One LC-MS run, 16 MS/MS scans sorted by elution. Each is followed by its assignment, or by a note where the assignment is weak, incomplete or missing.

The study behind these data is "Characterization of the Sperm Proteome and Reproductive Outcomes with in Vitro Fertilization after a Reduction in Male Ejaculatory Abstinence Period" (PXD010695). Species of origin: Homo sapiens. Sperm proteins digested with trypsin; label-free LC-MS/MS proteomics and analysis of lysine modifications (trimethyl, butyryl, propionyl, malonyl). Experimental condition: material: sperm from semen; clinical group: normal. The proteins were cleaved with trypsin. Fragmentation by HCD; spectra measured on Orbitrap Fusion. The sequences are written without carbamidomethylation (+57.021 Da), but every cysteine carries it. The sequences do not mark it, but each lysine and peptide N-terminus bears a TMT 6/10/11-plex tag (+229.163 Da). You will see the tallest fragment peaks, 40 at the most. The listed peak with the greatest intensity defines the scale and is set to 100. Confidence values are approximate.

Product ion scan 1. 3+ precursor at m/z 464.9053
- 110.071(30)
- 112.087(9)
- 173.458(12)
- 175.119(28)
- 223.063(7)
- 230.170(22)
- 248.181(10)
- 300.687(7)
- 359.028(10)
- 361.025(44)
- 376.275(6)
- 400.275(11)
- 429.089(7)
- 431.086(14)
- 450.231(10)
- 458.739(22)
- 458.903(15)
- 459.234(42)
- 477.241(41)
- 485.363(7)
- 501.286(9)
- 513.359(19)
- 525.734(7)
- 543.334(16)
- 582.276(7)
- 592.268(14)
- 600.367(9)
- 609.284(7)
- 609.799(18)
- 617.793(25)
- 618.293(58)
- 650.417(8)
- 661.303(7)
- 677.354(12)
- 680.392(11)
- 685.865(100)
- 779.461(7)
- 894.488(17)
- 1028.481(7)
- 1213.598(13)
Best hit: LGIHEDSTNR with a sodium ion in place of a proton (+21.982 Da) (unlocalised)
Assignment confidence: highly likely
Protein's organism: Homo sapiens
Fragment annotation: 459.234: precursor-17(3+) | 477.241: y(4) | 110.071: Imm-H | 175.119: y(1) | 230.170: tag ion | 458.739: b(6)(2+) | 513.359: b(3) | 609.799: b(9)(2+) | 458.903: precursor-18(3+) | 592.268: y(5) | 400.275: b(2) | 112.087: Imm-R-17 | 650.417: b(4) | 525.734: y(9)(2+) | 485.363: a(3)

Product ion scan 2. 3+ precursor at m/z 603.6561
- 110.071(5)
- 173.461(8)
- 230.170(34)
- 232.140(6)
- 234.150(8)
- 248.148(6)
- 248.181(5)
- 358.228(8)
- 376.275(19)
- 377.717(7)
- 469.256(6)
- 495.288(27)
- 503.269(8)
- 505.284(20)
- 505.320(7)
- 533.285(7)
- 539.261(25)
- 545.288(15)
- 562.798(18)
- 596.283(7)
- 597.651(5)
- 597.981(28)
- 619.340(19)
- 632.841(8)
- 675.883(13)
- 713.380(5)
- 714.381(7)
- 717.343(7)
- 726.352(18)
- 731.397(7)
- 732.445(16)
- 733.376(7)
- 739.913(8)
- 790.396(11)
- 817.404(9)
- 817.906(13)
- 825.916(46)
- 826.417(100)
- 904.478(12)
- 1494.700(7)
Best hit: NSNPALNDNLEK, carrying a sodium ion in place of a proton (+21.982 Da) at an undetermined site
Assignment confidence: highly likely
Protein's organism: Homo sapiens
Fragment annotation: 230.170: tag ion | 597.981: precursor-17(3+) | 376.275: y(1) | 732.445: y(4) | 545.288: b(3) | 632.841: y(9)(2+) | 733.376: y(11)(2+) | 505.320: y(2) | 597.651: precursor-18(3+) | 713.380: b(5)

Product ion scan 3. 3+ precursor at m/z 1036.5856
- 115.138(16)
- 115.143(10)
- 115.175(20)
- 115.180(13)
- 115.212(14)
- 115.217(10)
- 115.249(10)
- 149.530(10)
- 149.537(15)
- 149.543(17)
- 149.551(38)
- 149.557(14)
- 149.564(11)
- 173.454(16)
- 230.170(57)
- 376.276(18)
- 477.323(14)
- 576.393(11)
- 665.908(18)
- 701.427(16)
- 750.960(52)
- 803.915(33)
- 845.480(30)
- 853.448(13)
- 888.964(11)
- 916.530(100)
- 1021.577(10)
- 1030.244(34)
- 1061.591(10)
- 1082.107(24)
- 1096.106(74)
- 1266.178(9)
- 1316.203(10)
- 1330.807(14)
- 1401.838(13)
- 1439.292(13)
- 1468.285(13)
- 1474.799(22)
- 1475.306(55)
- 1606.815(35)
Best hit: ESKEEETSIDVAGKPNEVTK via the M+1 peak
Assignment confidence: highly likely
Protein's organism: Homo sapiens
Fragment annotation: 916.530: y(6) | 1096.106: b(14)(2+) | 230.170: tag ion | 750.960: y(10)(2+) | 1606.815: b(10) | 1030.244: precursor-18(3+) | 803.915: b(10)(2+) | 665.908: y(8)(2+) | 376.276: y(1) | 701.427: y(9)(2+) | 477.323: y(2) | 1330.807: y(8) | 853.448: b(11)(2+) | 1401.838: y(9) | 888.964: b(12)(2+) | 576.393: y(3) | 1061.591: b(5) | 1266.178: b(17)(2+)

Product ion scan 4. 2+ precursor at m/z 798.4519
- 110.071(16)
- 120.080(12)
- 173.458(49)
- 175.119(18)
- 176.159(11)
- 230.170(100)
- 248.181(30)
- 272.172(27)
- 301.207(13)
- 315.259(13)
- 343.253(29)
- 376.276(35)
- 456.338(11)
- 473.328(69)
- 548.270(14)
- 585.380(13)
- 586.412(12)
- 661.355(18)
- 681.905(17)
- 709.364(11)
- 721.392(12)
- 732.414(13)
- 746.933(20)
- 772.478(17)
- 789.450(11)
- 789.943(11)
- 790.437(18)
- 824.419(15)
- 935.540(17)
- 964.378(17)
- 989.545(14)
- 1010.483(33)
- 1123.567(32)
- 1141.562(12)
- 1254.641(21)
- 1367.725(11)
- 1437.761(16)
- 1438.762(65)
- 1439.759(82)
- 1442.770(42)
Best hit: ASCLYGQ[+0.9840]LPK
Assignment confidence: almost certain
Protein's organism: Homo sapiens
Fragment annotation: 230.170: tag ion | 473.328: y(2) | 376.276: y(1) | 1010.483: b(7) | 1123.567: b(8) | 661.355: b(4) | 935.540: y(6) | 772.478: y(5) | 824.419: b(5) | 548.270: b(3) | 301.207: b(1) | 586.412: y(3) | 789.450: precursor-18(2+)

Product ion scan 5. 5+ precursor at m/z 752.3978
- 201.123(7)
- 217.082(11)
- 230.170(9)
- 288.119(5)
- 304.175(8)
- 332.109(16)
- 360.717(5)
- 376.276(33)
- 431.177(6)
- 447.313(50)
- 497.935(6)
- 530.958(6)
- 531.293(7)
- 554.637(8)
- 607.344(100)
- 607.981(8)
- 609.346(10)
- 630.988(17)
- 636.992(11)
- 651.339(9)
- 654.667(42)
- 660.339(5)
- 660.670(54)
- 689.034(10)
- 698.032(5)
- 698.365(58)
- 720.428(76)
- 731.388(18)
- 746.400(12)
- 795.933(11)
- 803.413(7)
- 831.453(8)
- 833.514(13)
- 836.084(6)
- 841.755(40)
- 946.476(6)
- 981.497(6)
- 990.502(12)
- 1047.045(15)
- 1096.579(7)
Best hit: LKENNHCHVACSALVTDDLTDAIICAK via the M+2 peak
Assignment confidence: almost certain
Protein's organism: Homo sapiens
Fragment annotation: 607.344: y(3) | 720.428: y(4) | 698.365: b(14)(3+) | 660.670: b(13)(3+) | 447.313: y(2) | 841.755: b(18)(3+) | 376.276: y(1) | 731.388: b(15)(3+) | 332.109: int. TDD | 1047.045: b(14)(2+) | 833.514: y(5) | 990.502: b(13)(2+) | 746.400: b(8)(2+) | 217.082: int. TD | 636.992: b(12)(3+) | 795.933: b(9)(2+) | 230.170: tag ion | 607.981: b(11)(3+) | 831.453: b(10)(2+) | 304.175: y(3)(2+) | 554.637: b(10)(3+) | 1096.579: b(15)(2+) | 201.123: int. VT | 803.413: b(17)(3+) | 531.293: b(9)(3+)+i | 530.958: b(9)(3+) | 946.476: b(12)-17(2+) | 497.935: b(8)(3+) | 431.177: int. VTDD | 981.497: b(13)-18(2+) | 360.717: y(4)(2+) | 288.119: int. TDA

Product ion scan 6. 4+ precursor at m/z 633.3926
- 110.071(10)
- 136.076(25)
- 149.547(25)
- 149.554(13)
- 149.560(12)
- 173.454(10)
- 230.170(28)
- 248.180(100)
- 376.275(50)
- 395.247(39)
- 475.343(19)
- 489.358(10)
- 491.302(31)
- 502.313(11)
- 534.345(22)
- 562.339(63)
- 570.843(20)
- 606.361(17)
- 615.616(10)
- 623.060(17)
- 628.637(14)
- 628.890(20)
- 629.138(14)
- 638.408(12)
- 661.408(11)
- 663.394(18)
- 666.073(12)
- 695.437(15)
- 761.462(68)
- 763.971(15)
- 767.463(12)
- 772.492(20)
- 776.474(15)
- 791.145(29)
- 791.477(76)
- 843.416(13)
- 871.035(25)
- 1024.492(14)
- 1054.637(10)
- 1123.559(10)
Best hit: SKDLTHAISILESAKAR via the M+3 peak
Assignment confidence: less likely
Fragment annotation: 761.462: b(15)(3+) | 395.247: b(3)(2+) | 230.170: tag ion | 570.843: b(6)(2+) | 606.361: b(7)(2+) | 502.313: b(5)(2+) | 110.071: Imm-H

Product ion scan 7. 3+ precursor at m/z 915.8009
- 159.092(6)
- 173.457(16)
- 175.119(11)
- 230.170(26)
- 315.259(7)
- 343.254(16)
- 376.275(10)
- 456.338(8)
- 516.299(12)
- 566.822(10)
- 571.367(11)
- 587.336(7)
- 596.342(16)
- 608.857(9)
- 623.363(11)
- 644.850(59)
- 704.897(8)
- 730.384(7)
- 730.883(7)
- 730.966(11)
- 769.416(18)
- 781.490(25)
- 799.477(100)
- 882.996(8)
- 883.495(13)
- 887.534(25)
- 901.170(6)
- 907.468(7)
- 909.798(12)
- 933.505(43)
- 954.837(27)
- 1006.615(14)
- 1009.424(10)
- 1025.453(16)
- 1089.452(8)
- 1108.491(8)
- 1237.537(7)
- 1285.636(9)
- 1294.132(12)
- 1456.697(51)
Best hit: KNNTDTLYEVVCLESESER via the M+1 peak
Assignment confidence: highly likely
Protein's organism: Homo sapiens
Fragment annotation: 230.170: tag ion | 769.416: b(9)(2+) | 909.798: precursor-17(3+) | 516.299: b(5)(2+) | 175.119: y(1) | 623.363: b(7)(2+) | 566.822: b(6)(2+) | 1009.424: y(8) | 1285.636: b(18)(2+) | 704.897: b(8)(2+) | 1108.491: y(9)

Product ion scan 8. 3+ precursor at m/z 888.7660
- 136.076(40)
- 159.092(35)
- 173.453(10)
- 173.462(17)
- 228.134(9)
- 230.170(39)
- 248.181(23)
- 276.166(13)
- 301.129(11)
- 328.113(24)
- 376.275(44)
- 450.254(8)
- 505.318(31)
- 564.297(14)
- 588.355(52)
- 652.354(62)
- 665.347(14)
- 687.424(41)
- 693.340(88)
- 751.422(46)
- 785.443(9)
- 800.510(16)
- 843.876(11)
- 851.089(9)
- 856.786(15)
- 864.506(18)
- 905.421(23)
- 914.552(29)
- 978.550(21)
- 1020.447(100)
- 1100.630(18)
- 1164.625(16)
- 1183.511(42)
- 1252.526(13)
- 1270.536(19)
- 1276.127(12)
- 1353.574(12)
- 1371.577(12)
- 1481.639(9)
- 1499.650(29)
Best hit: GYNEPDDYSTQWNLVM[+15.9949]EK via the M+1 peak
Assignment confidence: almost certain
Protein's organism: Homo sapiens
Fragment annotation: 1020.447: b(7) | 693.340: b(4) | 652.354: y(3) | 588.355: y(3)-64 | 751.422: y(4) | 376.275: y(1) | 1183.511: b(8) | 687.424: y(4)-64 | 136.076: Imm-Y | 230.170: tag ion | 159.092: Imm-W | 505.318: y(2) | 1499.650: b(11) | 914.552: y(6)-64 | 328.113: int. PDD | 905.421: b(6) | 978.550: y(6) | 1270.536: b(9) | 1100.630: y(7)-64 | 864.506: y(5) | 800.510: y(5)-64 | 1164.625: y(7) | 665.347: a(4) | 564.297: b(3) | 1252.526: b(9)-18 | 1353.574: b(10)-18 | 301.129: int. WN | 1481.639: b(11)-18 | 228.134: int. NL | 450.254: b(2)

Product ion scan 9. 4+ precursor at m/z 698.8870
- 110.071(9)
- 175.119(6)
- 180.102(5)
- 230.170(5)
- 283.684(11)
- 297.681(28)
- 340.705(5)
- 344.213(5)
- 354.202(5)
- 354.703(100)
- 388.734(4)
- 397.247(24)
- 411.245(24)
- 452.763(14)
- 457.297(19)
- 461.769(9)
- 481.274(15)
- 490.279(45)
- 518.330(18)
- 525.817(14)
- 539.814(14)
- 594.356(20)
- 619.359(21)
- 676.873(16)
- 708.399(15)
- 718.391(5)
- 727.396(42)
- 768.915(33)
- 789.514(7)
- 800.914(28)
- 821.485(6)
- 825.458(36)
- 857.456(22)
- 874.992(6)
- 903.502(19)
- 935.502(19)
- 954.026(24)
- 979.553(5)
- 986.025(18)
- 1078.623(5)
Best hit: NLHNITGVLM[+15.9949]TDSDFVSAVKR via the M+1 peak
Assignment confidence: almost certain
Protein's organism: Homo sapiens
Fragment annotation: 354.703: b(4)(2+) | 490.279: b(7)(2+) | 727.396: y(11)(2+) | 825.458: y(13)-64(2+) | 768.915: y(12)-64(2+) | 297.681: b(3)(2+) | 800.914: y(12)(2+) | 411.245: b(5)(2+) | 954.026: y(16)-64(2+) | 857.456: y(13)(2+) | 619.359: y(9)(2+) | 594.356: b(3) | 903.502: y(15)-64(2+) | 457.297: b(2) | 935.502: y(15)(2+) | 518.330: y(7)(2+) | 986.025: y(16)(2+) | 676.873: y(10)(2+) | 481.274: b(7)-18(2+) | 708.399: b(4) | 452.763: b(6)-18(2+) | 539.814: b(8)(2+) | 461.769: b(6)(2+) | 110.071: Imm-H | 789.514: y(5) | 175.119: y(1) | 821.485: b(5) | 718.391: y(11)-18(2+) | 979.553: b(7) | 230.170: tag ion | 344.213: b(1) | 1078.623: b(8)

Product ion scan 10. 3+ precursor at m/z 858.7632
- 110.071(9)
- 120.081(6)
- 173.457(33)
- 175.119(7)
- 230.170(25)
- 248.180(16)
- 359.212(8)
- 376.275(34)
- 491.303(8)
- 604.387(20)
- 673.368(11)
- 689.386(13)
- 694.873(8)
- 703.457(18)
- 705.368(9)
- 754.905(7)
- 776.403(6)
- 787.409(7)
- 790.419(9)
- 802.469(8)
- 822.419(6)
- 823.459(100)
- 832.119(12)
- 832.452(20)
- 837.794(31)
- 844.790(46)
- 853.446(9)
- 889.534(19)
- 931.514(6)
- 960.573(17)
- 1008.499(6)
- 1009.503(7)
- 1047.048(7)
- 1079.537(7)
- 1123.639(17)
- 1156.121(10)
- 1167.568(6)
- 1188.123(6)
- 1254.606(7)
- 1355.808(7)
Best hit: M[+15.9949]IAQIESSSQSSAFESLEEVR via the M+1 peak
Assignment confidence: highly likely
Protein's organism: Homo sapiens
Fragment annotation: 230.170: tag ion | 689.386: b(4) | 802.469: b(5) | 1009.503: y(8)+i | 175.119: y(1) | 1079.537: y(9) | 931.514: b(6) | 120.081: Imm-F | 1008.499: y(8)

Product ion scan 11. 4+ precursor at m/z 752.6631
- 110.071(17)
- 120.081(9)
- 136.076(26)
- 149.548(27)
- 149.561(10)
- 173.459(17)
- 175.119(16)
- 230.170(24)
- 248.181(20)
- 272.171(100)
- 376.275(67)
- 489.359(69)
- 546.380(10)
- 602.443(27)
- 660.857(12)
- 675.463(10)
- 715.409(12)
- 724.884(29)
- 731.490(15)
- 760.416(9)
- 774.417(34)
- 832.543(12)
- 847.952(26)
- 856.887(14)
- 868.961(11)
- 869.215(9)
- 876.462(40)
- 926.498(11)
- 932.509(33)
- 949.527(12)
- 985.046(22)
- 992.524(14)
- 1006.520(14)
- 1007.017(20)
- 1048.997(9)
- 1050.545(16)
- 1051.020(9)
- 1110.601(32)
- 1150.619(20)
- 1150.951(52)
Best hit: FVNLTHHNQQVFGPYYTEILK via the M+1 peak
Assignment confidence: almost certain
Protein's organism: Homo sapiens
Fragment annotation: 489.359: y(2) | 376.275: y(1) | 876.462: b(13)(2+) | 774.417: b(11)(2+) | 724.884: b(10)(2+) | 602.443: y(3) | 136.076: Imm-Y | 847.952: b(12)(2+) | 230.170: tag ion | 1007.017: b(15)(2+)+i | 110.071: Imm-H | 731.490: y(4) | 1006.520: b(15)(2+) | 660.857: b(9)(2+) | 120.081: Imm-F

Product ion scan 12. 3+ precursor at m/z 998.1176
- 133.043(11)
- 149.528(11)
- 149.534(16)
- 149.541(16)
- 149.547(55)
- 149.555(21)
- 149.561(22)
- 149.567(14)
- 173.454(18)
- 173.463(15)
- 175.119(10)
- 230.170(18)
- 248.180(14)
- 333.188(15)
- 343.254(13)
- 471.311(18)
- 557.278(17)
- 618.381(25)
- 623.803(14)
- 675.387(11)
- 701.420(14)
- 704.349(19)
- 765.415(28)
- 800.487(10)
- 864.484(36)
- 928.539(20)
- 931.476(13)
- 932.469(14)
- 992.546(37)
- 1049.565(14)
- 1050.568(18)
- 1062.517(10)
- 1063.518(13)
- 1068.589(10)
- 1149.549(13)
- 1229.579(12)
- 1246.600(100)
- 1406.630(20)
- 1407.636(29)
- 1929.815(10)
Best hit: LQFM[+15.9949]VQGCEN[+0.9840]MCPSMNLFSHGTR via the M+2 peak
Assignment confidence: more likely than not
Other candidates: LQFM[+15.9949]VQGCENMCPSMNLFSHGTR via the M+3 peak (less likely)
Protein's organism: Homo sapiens
Fragment annotation under the best match: 1246.600: y(11) | 992.546: b(6) | 864.484: b(5) | 1407.636: y(12)+i | 765.415: b(4) | 618.381: b(3) | 928.539: b(6)-64 | 1406.630: y(12) | 704.349: y(6) | 230.170: tag ion | 1050.568: b(7)+i | 471.311: b(2) | 557.278: y(5) | 333.188: y(3) | 1049.565: b(7) | 623.803: y(11)(2+) | 701.420: b(4)-64 | 1063.518: y(9)+i | 1149.549: y(10) | 343.254: b(1) | 931.476: y(8) | 1229.579: y(11)-17 | 133.043: Imm-C(cam) | 800.487: b(5)-64 | 1062.517: y(9) | 175.119: y(1)

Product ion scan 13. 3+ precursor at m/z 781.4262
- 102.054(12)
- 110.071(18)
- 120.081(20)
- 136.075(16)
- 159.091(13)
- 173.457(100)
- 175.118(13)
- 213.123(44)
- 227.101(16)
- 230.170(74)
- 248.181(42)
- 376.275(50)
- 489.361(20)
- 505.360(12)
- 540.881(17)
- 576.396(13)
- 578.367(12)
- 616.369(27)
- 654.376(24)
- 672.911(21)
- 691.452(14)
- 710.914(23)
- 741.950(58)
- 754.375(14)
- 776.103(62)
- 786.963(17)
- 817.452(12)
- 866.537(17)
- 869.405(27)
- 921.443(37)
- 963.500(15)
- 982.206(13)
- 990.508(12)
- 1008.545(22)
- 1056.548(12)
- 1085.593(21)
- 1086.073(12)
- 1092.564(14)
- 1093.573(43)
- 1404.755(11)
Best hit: WYEIEKIPTTFENGR via the M+1 peak
Assignment confidence: more likely than not
Fragment annotation: 230.170: tag ion | 921.443: y(8) | 654.376: b(6)(2+) | 710.914: b(7)(2+) | 120.081: Imm-F | 136.075: Imm-Y | 963.500: y(14)(2+) | 175.118: y(1) | 159.091: Imm-W | 102.054: Imm-E | 817.452: y(12)(2+)

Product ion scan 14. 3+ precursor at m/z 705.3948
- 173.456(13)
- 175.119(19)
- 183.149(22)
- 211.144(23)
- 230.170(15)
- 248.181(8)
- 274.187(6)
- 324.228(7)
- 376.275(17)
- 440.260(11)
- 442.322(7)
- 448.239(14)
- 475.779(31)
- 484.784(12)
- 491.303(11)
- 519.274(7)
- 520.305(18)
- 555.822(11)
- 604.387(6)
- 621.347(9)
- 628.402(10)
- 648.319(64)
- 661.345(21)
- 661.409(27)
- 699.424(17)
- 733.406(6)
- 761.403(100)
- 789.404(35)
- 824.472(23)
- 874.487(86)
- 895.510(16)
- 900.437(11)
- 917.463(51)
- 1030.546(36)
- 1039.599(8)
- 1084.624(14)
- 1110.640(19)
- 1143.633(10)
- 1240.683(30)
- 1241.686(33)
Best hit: W[+31.9898]AELLPLLQQCQVVR
Assignment confidence: highly likely
Protein's organism: Homo sapiens
Fragment annotation: 761.403: b(4) | 874.487: b(5) | 648.319: b(3) | 917.463: y(7) | 1030.546: y(8) | 789.404: y(6) | 1241.686: y(10)+i | 1240.683: y(10) | 211.144: int. LP | 183.149: int. LP-28 | 661.345: y(5) | 175.119: y(1) | 230.170: tag ion | 1084.624: b(7) | 448.239: b(1) | 900.437: y(7)-17 | 1143.633: y(9) | 519.274: b(2) | 324.228: int. LLP | 274.187: y(2) | 733.406: a(4)

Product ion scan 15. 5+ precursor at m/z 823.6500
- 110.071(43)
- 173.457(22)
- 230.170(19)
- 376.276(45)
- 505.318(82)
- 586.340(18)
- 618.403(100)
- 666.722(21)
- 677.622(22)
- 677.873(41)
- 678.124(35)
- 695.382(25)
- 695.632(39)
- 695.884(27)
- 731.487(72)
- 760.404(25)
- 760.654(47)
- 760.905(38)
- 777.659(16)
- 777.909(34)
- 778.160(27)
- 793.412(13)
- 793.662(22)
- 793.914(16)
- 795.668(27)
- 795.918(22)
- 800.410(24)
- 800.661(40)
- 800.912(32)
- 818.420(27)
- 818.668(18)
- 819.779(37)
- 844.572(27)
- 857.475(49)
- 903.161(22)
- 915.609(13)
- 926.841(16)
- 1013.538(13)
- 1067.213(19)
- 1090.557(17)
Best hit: LQDIKKPEQDDWESGLHAMECALLLEK via the M+1 peak
Assignment confidence: highly likely
Protein's organism: Homo sapiens
Fragment annotation: 618.403: y(3) | 505.318: y(2) | 731.487: y(4) | 376.276: y(1) | 110.071: Imm-H | 819.779: b(15)(3+) | 844.572: y(5) | 903.161: b(17)(3+) | 666.722: b(11)(3+) | 230.170: tag ion | 586.340: b(3) | 1090.557: b(22)(3+) | 926.841: b(18)(3+) | 1013.538: b(20)(3+) | 915.609: y(6)

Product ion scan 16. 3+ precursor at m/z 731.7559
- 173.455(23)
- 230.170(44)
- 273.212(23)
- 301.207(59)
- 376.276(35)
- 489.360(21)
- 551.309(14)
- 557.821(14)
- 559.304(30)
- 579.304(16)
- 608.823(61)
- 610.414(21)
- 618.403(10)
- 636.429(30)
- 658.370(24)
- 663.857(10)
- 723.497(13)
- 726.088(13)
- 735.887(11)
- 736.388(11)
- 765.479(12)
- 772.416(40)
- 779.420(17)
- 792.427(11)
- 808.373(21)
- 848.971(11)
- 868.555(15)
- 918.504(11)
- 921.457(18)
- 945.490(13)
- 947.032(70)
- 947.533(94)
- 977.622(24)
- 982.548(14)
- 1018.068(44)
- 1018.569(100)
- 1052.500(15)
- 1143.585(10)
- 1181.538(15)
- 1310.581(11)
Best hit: APVILGSPDDVLEFLK, carrying a sodium ion in place of a proton (+21.982 Da) at an undetermined site
Assignment confidence: highly likely
Protein's organism: Homo sapiens
Fragment annotation: 947.533: y(15)(2+)+i | 947.032: y(15)(2+) | 301.207: b(1) | 230.170: tag ion | 376.276: y(1) | 636.429: y(3) | 977.622: y(6) | 273.212: a(1) | 610.414: b(4) | 489.360: y(2) | 726.088: precursor-17(3+) | 723.497: b(5) | 736.388: y(11)(2+)+i | 848.971: y(13)(2+) | 792.427: y(12)(2+) | 735.887: y(11)(2+) | 663.857: y(9)(2+)